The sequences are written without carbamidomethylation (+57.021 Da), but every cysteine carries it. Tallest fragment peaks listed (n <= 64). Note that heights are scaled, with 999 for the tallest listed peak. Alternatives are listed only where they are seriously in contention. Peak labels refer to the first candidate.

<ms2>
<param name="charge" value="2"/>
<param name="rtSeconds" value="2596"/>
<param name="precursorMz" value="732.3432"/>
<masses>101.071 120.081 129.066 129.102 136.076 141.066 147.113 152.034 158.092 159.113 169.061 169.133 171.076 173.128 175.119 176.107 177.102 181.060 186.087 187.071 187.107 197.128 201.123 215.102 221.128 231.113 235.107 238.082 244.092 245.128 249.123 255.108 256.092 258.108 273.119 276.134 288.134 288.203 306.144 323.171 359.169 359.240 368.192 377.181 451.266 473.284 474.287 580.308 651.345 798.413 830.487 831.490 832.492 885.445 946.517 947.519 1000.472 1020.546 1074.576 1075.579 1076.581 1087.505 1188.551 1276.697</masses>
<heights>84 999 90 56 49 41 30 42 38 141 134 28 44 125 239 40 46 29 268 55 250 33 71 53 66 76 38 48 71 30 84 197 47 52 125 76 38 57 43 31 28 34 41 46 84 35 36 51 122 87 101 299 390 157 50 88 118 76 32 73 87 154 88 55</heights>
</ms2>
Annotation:
* 175.119 = y1 +R
* 288.203 = y2 +L
* 451.266 = y3 +Y
* 580.308 = y4 +E
* 651.345 = y5 +A
* 798.413 = y6 +F
* 885.445 = y7 +S
* 1000.472 = y8 +D
* 1087.505 = y9 +S
* 1188.551 = y10 +T
* 129.066 = b2 +AG
* 276.134 = b3 +F
* 377.181 = b4 +T
* 158.092 = y1-NH3
* 359.169 = b4-H2O
* 101.071 = a2
* 221.128 = internal FT-CO
* 231.113 = internal FT-H2O
* 235.107 = internal SF
* 249.123 = internal FT
* 288.134 = internal GFT-H2O
* 306.144 = internal GFT
* 120.081 = imm F
* 136.076 = imm Y
Call: AGFTSDSFAEYLR
Est. probability: 0.99
Modified residues: none; Precursor mass error: -0.7 ppm; Explained intensity: 46%; Backbone bonds with an ion: 11 of 12; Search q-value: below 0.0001; Protein's organism: Aliivibrio salmonicida; Precursor neutral mass: 1462.672 Da; Stretches of unproven order: A1-G2

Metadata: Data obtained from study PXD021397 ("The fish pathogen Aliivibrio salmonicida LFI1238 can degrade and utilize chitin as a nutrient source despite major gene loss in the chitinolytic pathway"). Material from Aliivibrio salmonicida LFI1238 was analysed. Experimental condition: strain: LFI1238; medium: minimal medium with 1% beta-chitin as sole carbon source; time: mid-exponential phase. enzyme=trypsin. Spectra were acquired by HCD fragmentation; the instrument was Q Exactive.